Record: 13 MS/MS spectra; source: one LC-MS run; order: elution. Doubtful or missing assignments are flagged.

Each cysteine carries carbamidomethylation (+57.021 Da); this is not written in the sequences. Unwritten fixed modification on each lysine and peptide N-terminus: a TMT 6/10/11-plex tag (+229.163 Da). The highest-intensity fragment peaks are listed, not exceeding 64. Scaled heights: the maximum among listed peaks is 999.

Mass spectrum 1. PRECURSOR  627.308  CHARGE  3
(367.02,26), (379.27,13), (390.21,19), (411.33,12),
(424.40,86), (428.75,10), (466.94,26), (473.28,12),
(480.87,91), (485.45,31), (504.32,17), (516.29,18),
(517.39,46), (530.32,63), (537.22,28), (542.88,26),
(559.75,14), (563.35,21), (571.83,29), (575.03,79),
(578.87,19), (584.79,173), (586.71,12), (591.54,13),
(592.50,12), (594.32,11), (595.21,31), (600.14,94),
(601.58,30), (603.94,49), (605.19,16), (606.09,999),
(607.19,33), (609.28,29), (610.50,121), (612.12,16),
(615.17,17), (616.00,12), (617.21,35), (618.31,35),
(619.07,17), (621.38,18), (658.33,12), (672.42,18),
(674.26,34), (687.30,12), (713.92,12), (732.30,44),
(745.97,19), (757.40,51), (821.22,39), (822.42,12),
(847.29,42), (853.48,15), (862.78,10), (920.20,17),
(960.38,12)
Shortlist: {"HHIDDLVM(+15.99)HM(+15.99)SQR": "99%"}
Calculated mass: 1878.9032 Da
Matched intensity: 22%
Taxon: Homo sapiens
Interpreted peaks:
  424.40 b5²⁺
  480.87 b6²⁺
  517.39 y8²⁺
  530.32 b7²⁺
  537.22 y4
  603.94 b8²⁺
  617.21 b3
  674.26 y5
  732.30 b4
  757.40 y12²⁺
  821.22 y6
  847.29 b5

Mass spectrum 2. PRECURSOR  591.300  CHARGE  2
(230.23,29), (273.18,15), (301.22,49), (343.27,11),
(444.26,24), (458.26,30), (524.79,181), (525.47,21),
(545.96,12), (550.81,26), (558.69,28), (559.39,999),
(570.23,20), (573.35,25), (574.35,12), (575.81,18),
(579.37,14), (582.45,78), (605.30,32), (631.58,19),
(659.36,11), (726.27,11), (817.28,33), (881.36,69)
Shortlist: {"APGGFM(+15.99)SNR": "90%"}
Calculated mass: 1180.5862 Da
Matched intensity: 12%
Taxon: Homo sapiens
Interpreted peaks:
  301.22 b1
  582.45 parent-H2O²⁺
  659.36 b5
  881.36 y8

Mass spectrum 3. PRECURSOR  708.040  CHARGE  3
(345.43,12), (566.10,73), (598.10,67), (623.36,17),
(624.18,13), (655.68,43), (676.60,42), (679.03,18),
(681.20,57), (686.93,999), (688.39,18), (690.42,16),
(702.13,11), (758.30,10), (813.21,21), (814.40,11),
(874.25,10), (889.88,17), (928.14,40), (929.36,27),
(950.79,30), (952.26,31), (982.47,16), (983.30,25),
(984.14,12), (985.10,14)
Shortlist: {"DAQGPDDAKM(+15.99)NEK": "90%"}
Calculated mass: 2121.0981 Da
Matched intensity: 15%
Taxon: Homo sapiens
Interpreted peaks:
  598.10 y6²⁺
  655.68 y7²⁺
  681.20 b5-NH3
  813.21 b6
  814.40 b6+i
  928.14 b7

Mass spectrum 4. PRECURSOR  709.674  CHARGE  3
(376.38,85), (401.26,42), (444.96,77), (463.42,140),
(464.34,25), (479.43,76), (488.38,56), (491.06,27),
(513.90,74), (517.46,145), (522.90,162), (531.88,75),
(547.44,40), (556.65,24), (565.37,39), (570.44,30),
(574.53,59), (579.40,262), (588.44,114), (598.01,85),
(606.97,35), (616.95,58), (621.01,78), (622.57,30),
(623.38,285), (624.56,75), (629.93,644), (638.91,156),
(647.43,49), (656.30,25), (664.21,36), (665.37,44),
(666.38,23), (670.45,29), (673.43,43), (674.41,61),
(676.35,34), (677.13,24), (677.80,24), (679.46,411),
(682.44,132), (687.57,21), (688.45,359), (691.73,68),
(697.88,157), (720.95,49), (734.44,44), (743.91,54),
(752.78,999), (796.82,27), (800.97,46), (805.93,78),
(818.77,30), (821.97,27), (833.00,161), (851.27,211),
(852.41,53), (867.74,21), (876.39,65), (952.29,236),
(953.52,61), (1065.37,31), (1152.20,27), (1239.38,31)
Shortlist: {"DGDM(+15.99)HSSSLTVECSK": "99%"}
Calculated mass: 2126.0026 Da
Matched intensity: 66%
Taxon: Homo sapiens
Interpreted peaks:
  376.38 y1
  463.42 y2
  464.34 y2+i
  488.38 b7²⁺
  517.46 b3
  522.90 b8-H2O²⁺
  579.40 b9-H2O²⁺
  588.44 b9²⁺
  623.38 y3
  624.56 y3+i
  629.93 b10-H2O²⁺
  638.91 b10²⁺
  679.46 b11-H2O²⁺
  688.45 b11²⁺
  734.44 y4-H2O
  752.78 b12²⁺ or y4
  805.93 y12²⁺
  833.00 b13²⁺
  851.27 y5
  852.41 y5+i

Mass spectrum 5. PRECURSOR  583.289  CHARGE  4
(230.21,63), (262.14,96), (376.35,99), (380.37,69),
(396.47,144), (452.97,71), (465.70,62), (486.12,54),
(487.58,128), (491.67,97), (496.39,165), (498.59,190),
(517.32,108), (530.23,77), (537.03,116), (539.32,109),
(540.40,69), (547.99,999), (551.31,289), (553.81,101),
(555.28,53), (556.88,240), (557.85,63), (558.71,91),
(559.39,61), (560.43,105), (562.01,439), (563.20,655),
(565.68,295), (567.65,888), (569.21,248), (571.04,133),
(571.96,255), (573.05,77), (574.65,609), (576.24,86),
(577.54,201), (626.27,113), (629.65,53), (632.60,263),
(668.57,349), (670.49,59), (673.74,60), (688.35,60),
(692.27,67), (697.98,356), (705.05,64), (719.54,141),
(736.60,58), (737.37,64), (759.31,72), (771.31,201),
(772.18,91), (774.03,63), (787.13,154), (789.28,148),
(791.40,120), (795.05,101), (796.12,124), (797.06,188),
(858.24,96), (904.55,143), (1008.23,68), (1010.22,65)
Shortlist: {"GVTSNAVHPGNMM(+15.99)YSNIHR": "90%", "GVTSNAVHPGNM(+15.99)MYSNIHR": "10%"}
Positional isomers that this scan does not fully resolve.
Calculated mass: 2329.1259 Da
Matched intensity: 19%
Taxon: Homo sapiens
Interpreted peaks, assuming the first:
  487.58 b3
  498.59 b8²⁺
  539.32 y4
  574.65 b4
  632.60 b11²⁺
  668.57 y11²⁺
  670.49 b5-H2O
  697.98 b12²⁺
  1010.22 b17²⁺

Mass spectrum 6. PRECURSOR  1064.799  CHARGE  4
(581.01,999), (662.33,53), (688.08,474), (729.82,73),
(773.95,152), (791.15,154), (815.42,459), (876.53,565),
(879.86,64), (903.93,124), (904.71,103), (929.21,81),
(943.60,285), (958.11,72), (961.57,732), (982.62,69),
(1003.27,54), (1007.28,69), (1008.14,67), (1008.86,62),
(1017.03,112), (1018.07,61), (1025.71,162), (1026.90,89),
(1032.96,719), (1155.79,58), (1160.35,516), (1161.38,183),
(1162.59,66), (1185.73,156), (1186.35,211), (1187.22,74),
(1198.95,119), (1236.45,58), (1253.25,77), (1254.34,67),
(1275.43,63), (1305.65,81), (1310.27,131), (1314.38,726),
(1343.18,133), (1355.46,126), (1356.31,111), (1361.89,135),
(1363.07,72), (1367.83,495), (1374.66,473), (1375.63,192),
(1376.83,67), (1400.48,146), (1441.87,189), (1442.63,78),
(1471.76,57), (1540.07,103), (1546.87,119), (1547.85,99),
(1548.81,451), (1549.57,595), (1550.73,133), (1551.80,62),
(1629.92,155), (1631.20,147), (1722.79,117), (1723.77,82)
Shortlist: {"VSQGSKDPAEGDGAQPEETPRDGDKPEETQGK": "90%"}
Calculated mass: 4255.1652 Da
Matched intensity: 64%
Taxon: Homo sapiens
Interpreted peaks:
  581.01 b7²⁺
  662.33 y4
  688.08 b5
  773.95 y10²⁺
  791.15 y5
  815.42 b12²⁺
  876.53 y20³⁺
  903.93 b22³⁺
  943.60 b15²⁺
  958.11 y13²⁺
  961.57 b24³⁺
  1032.96 y25³⁺
  1155.79 b27³⁺
  1160.35 b7
  1161.38 b7+i
  1186.35 y17²⁺
  1198.95 b28³⁺
  1314.38 y20²⁺
  1355.46 b22²⁺
  1374.66 y8
  1375.63 y8+i
  1400.48 y22²⁺
  1441.87 b24²⁺
  1548.81 y25²⁺

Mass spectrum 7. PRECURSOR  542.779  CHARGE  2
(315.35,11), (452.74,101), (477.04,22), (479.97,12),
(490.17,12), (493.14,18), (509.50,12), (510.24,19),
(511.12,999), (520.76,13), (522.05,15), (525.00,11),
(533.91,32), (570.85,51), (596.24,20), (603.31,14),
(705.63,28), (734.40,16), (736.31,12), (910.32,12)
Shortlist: {"IM(+15.99)MMGTR": "65%", "IMMM(+15.99)GTR": "15%", "IMM(+15.99)MGTR": "10%"}
Positional isomers that this scan does not fully resolve.
Taxon: Homo sapiens
Interpreted peaks, assuming the first:
  533.91 parent-H2O²⁺

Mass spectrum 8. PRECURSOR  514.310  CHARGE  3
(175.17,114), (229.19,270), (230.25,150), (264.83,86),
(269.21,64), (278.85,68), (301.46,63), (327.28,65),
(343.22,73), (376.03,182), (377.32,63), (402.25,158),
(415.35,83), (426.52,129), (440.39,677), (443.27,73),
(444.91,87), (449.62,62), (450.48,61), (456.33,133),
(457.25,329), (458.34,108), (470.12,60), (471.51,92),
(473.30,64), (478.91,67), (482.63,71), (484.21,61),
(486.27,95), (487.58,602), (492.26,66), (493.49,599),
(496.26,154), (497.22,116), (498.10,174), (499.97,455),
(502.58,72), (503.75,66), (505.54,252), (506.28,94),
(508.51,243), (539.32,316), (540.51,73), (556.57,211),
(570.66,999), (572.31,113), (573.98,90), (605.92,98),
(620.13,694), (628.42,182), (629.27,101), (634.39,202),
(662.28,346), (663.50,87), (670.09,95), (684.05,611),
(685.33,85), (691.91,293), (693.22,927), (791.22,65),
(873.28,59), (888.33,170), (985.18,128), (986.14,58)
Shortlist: {"ARVPPEFLVQR": "99%"}
Calculated mass: 1539.9088 Da
Matched intensity: 50%
Taxon: Homo sapiens
Interpreted peaks:
  175.17 y1
  229.19 b2²⁺
  278.85 b3²⁺
  327.28 b4²⁺
  376.03 b5²⁺
  402.25 y3
  440.39 b6²⁺
  444.91 y7²⁺
  457.25 b2
  458.34 b2+i
  484.21 y8-H2O²⁺
  493.49 y8²⁺
  508.51 parent-H2O³⁺
  539.32 b3-NH3
  540.51 b3-NH3+i
  570.66 b8²⁺
  620.13 b9²⁺
  662.28 y5
  684.05 b10²⁺
  791.22 y6
  888.33 y7

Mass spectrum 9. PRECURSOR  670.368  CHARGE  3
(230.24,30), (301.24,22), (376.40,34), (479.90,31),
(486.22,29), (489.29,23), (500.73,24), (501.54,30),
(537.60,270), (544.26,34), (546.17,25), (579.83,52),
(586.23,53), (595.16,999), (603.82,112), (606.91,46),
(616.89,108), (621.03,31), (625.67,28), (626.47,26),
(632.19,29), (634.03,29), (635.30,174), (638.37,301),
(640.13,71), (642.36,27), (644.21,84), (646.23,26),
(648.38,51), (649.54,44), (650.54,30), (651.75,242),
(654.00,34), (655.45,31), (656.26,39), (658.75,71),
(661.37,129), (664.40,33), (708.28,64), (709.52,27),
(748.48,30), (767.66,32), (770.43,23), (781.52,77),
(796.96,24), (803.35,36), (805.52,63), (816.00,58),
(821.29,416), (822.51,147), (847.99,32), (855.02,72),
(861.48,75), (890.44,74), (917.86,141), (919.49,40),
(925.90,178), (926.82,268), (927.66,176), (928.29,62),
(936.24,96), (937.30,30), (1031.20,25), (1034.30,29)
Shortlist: {"AVNSKDDLPYCLR": "99%"}
Calculated mass: 2008.0817 Da
Matched intensity: 45%
Taxon: Homo sapiens
Interpreted peaks:
  486.22 a3
  537.60 b6²⁺ or y11³⁺
  595.16 b7²⁺
  651.75 b8²⁺
  708.28 y5
  748.48 y10²⁺
  781.52 b10²⁺
  805.52 y11²⁺
  821.29 y6
  855.02 y12²⁺
  861.48 b11²⁺
  917.86 b12²⁺
  936.24 y7
  937.30 y7+i

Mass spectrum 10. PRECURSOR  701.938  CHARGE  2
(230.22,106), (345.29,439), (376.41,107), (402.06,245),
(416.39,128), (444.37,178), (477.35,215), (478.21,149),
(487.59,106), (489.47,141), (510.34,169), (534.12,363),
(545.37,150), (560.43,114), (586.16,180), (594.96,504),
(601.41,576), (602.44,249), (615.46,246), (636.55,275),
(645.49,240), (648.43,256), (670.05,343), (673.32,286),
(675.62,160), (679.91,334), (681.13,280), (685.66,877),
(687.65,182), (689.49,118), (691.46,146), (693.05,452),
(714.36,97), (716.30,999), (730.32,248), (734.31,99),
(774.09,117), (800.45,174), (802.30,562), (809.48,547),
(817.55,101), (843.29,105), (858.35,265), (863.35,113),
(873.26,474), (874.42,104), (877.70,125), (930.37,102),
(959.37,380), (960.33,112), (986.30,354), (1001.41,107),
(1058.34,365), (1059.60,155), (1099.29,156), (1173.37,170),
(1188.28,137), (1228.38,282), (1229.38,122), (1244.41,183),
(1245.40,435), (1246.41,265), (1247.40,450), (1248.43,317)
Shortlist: {"GSVLQEAKL": "90%"}
Calculated mass: 1401.8597 Da
Matched intensity: 13%
Interpreted peaks:
  345.29 y4²⁺
  489.47 y2
  560.43 y3
  636.55 b8²⁺
  689.49 y4
  693.05 parent-H2O²⁺
  714.36 b5
  800.45 y5-NH3
  817.55 y5
  843.29 b6
  930.37 y6

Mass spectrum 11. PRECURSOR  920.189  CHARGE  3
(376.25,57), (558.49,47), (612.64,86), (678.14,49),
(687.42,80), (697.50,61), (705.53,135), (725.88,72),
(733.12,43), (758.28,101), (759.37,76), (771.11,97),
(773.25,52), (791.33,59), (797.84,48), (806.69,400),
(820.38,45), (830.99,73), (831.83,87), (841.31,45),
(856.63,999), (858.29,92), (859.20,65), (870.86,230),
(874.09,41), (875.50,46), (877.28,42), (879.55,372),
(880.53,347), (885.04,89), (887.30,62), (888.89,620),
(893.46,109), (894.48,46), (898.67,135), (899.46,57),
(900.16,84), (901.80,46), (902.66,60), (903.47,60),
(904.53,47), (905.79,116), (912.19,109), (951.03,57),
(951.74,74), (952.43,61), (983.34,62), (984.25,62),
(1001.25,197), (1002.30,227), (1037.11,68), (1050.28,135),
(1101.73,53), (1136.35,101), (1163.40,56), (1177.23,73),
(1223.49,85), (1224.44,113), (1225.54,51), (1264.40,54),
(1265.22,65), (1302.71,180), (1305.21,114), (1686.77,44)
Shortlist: {"GSLAEAVGSPPPAATPTPTPPTRK": "90%"}
Calculated mass: 2757.5431 Da
Matched intensity: 20%
Taxon: Homo sapiens
Interpreted peaks:
  376.25 y1
  612.64 y9²⁺
  758.28 b6
  773.25 y13-H2O²⁺
  830.99 y14²⁺
  858.29 b17-H2O²⁺
  870.86 y15-NH3²⁺ or y15-H2O²⁺
  879.55 y15²⁺
  983.34 b9-H2O
  1001.25 b9 or y18²⁺
  1136.35 y21²⁺
  1223.49 y9

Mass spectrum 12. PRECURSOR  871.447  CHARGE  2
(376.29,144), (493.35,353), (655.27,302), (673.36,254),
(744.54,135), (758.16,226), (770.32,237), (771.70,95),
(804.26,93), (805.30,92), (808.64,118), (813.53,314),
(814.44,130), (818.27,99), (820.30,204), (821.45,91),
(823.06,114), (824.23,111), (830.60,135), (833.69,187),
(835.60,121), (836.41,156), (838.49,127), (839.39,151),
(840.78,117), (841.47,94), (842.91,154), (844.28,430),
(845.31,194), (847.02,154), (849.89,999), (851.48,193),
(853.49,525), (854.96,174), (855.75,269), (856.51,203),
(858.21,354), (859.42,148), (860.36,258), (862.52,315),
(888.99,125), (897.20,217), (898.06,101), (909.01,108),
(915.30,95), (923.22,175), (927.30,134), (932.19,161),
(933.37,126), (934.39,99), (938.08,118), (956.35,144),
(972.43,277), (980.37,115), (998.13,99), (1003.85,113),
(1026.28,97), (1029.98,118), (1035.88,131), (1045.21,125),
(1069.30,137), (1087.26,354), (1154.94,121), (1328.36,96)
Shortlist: {"AICGLIDDYSMVR": "90%"}
Calculated mass: 1740.8742 Da
Matched intensity: 17%
Taxon: Homo sapiens
Interpreted peaks:
  655.27 y5
  744.54 b5
  770.32 y6
  839.39 b6-H2O
  862.52 parent-H2O²⁺
  972.43 b7
  980.37 y8-H2O
  1087.26 b8
  1328.36 y11

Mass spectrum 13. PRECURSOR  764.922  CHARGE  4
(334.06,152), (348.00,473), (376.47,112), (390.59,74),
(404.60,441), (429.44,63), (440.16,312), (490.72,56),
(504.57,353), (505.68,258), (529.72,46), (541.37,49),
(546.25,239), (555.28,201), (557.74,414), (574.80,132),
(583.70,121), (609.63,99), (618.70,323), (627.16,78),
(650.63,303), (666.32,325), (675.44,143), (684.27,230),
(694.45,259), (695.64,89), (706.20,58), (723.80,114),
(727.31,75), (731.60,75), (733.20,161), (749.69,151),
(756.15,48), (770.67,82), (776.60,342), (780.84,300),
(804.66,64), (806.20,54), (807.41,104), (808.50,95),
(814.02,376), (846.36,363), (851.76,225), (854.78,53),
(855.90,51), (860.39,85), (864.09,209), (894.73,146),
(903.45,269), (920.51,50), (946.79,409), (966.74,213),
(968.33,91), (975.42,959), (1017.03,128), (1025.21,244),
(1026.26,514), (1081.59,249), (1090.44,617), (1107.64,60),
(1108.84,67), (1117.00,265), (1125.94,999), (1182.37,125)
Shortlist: {"QAQHLAETGSNMNDLKELLEK": "99%"}
Calculated mass: 3055.6581 Da
Matched intensity: 67%
Taxon: Homo sapiens
Interpreted peaks:
  348.00 b4²⁺
  376.47 y1
  404.60 b5²⁺
  429.44 b2
  440.16 b6²⁺
  504.57 b7²⁺
  529.72 a3
  555.28 b8²⁺
  557.74 b3
  583.70 b9²⁺
  609.63 y6²⁺
  618.70 y3
  627.16 b10²⁺
  650.63 y13³⁺
  666.32 y7²⁺
  684.27 b11²⁺
  694.45 b4
  695.64 b4+i
  723.80 y8²⁺
  731.60 y4
  749.69 b12²⁺
  780.84 y9²⁺
  846.36 y10²⁺
  864.09 b14²⁺
  903.45 y11²⁺
  946.79 y12²⁺
  975.42 y13²⁺
  1017.03 y14-H2O²⁺
  1090.44 y15²⁺
  1108.84 b8
  1117.00 y16-H2O²⁺
  1125.94 y16²⁺
  1182.37 y17²⁺

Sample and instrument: In terms of species, the sample is from Homo sapiens. Cells and islets lysed, FASP digestion, TMT 11-plex labelling, offline basic pH reversed-phase fractionation into 12 fractions; nanoLC (Accucore C18, 2.5 h gradient) on Orbitrap Fusion with multi-notch SPS-MS3 quantification. Enzyme used for proteolysis: trypsin. Which instrument and fragmentation? Orbitrap Fusion and CID. Fragments were measured at unit resolution, so match them within 0.5 m/z.